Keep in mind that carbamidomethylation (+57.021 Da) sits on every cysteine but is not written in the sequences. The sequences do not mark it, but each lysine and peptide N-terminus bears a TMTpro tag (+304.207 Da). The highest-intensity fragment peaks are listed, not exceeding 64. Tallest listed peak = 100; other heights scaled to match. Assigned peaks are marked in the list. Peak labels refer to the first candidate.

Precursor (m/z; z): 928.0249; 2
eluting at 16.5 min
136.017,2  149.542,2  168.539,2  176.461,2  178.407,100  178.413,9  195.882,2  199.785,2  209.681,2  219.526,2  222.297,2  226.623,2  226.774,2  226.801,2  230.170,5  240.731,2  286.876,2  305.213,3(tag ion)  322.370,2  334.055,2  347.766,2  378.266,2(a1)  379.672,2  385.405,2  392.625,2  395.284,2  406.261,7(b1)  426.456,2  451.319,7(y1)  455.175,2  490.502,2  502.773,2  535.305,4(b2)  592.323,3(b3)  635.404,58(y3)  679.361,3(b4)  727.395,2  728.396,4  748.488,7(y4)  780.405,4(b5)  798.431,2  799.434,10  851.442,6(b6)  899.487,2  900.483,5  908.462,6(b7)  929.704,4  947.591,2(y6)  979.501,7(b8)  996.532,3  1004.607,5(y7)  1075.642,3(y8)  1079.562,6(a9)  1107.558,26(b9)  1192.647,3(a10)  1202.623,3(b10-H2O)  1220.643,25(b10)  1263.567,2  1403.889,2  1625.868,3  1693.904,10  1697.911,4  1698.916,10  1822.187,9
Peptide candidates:
  TEGSTAGAQIPSK	confident
Mods: only the fixed ones | Error: +0.5 ppm | Bond coverage: 11 of 12 | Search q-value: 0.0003 | Organism: Homo sapiens | Residues whose order the peaks leave open: P11-S12

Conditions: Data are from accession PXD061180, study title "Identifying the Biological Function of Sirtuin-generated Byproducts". Sample from Homo sapiens. Recorded for this sample: strain: HCT116; material: cell lysate; extract: soluble fraction after 48-58 °C heat gradient; multiplexed treatments: water control, O-acetyl-ADP-ribose, ADP-ribose, nicotinamide, NAD, AMP (1 mM each). The digestion used trypsin. How were the spectra acquired? On Orbitrap Fusion Lumos, using HCD.